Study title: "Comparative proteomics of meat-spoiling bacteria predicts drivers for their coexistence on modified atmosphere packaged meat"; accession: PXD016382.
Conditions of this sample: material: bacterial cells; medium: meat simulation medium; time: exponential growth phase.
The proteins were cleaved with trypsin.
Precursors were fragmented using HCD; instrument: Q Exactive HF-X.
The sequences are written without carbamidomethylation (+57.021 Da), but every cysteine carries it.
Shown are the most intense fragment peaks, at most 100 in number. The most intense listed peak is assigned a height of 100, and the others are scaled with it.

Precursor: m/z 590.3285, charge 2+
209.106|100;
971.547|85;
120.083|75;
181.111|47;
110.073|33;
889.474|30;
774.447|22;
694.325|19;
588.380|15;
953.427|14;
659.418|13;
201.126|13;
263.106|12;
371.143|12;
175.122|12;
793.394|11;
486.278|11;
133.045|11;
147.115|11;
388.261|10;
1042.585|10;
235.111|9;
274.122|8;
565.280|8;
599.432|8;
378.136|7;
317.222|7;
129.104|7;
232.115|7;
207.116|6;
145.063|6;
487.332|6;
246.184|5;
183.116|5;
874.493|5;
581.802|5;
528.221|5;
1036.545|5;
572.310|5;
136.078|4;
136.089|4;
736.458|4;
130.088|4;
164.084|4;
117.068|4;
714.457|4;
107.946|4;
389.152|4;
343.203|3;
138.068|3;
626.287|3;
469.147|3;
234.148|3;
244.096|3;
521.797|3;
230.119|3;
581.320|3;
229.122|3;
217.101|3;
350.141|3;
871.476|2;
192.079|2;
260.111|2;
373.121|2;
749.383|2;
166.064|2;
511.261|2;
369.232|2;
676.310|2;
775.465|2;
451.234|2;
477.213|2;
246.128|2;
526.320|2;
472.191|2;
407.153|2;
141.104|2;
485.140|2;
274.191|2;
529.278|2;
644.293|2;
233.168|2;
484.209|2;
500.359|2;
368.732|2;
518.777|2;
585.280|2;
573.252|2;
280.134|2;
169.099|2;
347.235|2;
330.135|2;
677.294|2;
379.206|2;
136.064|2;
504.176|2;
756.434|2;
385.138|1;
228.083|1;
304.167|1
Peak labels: y1 175.122, y2 274.191, y4 500.359, y5 599.432, y6 714.457, y7 874.493, y8 971.547, y8^2 486.278, y9 1042.585, y9^2 521.797, b2 209.106, a2 181.111, parent-H2O^2 581.320, int. PCD 373.121, int. PCDV 472.191, int. PCDVL 585.280, imm. H 110.073, imm. C(cam) 133.045
Call: HAPCDVLIVR
Chance of being right: 99%
Chemical formula: C51H86N16O14S | Precursor error: +16.5 ppm | Backbone bonds with an ion: 8 of 9 | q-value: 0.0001 | Organism: Brochothrix thermosphacta | Precursor neutral mass: 1178.642 Da
Probably co-isolated: GSFDDATVAAVK/2 at m/z 590.81, with b2 145.063, y1 147.115, y2 246.184, y3 317.222, y4 388.261, y5 487.332, y6 588.380, y7 659.418, y8 774.447, y9 889.474, y10 1036.545